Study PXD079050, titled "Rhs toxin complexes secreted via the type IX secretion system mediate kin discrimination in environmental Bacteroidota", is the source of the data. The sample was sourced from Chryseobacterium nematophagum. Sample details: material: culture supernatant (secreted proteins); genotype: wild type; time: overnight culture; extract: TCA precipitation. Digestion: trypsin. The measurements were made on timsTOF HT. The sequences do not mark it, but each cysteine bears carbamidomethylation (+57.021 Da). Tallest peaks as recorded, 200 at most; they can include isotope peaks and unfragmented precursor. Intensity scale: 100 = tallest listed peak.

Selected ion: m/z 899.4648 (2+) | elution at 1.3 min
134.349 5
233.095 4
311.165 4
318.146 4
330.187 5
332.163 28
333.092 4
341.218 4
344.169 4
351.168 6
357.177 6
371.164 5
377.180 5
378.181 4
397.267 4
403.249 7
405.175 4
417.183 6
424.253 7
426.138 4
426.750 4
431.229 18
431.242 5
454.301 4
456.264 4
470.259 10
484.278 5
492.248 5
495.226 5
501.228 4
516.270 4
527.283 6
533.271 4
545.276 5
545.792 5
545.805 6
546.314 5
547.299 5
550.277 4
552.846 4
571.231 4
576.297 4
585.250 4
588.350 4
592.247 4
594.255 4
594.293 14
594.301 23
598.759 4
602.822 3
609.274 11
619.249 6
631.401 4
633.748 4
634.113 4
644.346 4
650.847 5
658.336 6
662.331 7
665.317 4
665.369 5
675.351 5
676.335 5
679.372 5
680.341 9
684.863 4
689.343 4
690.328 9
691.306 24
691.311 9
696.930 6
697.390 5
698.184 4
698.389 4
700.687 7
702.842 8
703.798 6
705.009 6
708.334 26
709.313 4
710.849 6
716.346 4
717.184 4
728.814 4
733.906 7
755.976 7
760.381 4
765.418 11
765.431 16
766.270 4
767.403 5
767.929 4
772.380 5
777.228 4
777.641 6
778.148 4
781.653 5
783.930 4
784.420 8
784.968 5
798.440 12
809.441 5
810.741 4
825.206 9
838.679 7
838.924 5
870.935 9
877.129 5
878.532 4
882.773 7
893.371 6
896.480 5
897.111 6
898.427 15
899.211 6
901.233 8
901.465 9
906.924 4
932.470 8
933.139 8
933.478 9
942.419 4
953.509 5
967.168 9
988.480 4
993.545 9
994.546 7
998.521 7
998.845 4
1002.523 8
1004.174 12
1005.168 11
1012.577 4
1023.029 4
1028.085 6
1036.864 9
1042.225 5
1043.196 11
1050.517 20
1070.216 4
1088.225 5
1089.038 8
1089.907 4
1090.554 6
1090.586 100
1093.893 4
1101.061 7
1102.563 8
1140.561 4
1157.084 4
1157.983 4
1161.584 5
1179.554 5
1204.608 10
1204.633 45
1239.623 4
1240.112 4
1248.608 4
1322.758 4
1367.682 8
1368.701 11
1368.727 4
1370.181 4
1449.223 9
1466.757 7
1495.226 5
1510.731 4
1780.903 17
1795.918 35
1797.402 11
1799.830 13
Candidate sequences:
- TMVVYNPDITNYIVR	0.90
Modifications: none | Formula: C81H128N20O24S | Precursor error: +1.1 ppm | Matched intensity: 28% | Cleavages seen: 8 of 14 | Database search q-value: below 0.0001 | Precursor neutral mass: 1796.915 Da | Order not shown by the fragments: T1-M2, D8-I9, T10-N11, Y12-R15
Peak annotations: 233.10 (b2+) | 332.16 (b3+) | 377.18 (internal-VYN) | 431.23 (b4+) | 431.24 (y7-NH3++) | 545.79 (y9++) | 594.29 (b5+) | 594.30 (y10-NH3++) | 602.82 (y10++) | 675.35 (y11-H2O++) | 680.34 (a6+) | 690.33 (b6-H2O+) | 691.31 (b6-NH3+) | 708.33 (b6+) | 765.43 (y6+) | 993.55 (y8+) | 994.55 (y8+ M+1) | 1090.59 (y9+) | 1204.63 (y10+) | 1248.61 (b11+) | 1367.68 (y11+) | 1466.76 (y12+)